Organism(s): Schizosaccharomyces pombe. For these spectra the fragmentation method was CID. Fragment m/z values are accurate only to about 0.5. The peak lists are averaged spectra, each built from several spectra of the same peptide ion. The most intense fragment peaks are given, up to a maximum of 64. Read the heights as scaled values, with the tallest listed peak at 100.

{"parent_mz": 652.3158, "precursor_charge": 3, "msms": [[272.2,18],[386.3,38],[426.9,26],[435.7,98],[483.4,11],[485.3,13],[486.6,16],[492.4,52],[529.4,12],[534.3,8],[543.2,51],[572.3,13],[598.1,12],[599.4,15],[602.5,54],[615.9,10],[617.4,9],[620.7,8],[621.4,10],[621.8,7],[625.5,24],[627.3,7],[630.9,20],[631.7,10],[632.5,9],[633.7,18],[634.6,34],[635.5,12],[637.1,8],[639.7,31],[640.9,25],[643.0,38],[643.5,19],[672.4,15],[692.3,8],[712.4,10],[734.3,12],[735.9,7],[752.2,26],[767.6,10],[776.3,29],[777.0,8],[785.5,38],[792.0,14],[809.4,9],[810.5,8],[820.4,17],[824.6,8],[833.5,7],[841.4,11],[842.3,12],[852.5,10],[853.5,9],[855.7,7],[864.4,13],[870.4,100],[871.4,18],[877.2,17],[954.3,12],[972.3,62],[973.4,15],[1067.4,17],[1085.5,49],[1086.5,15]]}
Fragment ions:
272.2 y2 +PR
386.3 y3 +N
485.3 y4 +V
572.3 y5 +S
870.4 y8 +PNS
435.7 y8(2+)
492.4 y9(2+) +L
602.5 y11(2+) +GY
824.6 y15(2+)
752.2 b6
809.4 b7 +G
972.3 b8 +Y
486.6 b8(2+)
1085.5 b9 +L
543.2 b9(2+)
692.3 b12(2+) +PNS
735.9 b13(2+) +S
785.5 b14(2+) +V
842.3 b15(2+) +N
734.3 b6-H2O
534.3 b9-H2O(2+)
639.7 b11-H2O(2+)
833.5 b15-H2O(2+)
871.4 y8 isotope
973.4 b8 isotope
1086.5 b9 isotope
Likeliest peptide: FC[Carbamidomethyl]ETTIGYLPNSSVNPR (secure)
Modified residues: carbamidomethylation on C2
Monoisotopic mass: 1953.9255 Da
Backbone bonds with an ion: 9 of 16
Taxon: Schizosaccharomyces pombe
Stretches of unproven order: F1-C2, E3-I6, P10-S12, P16-R17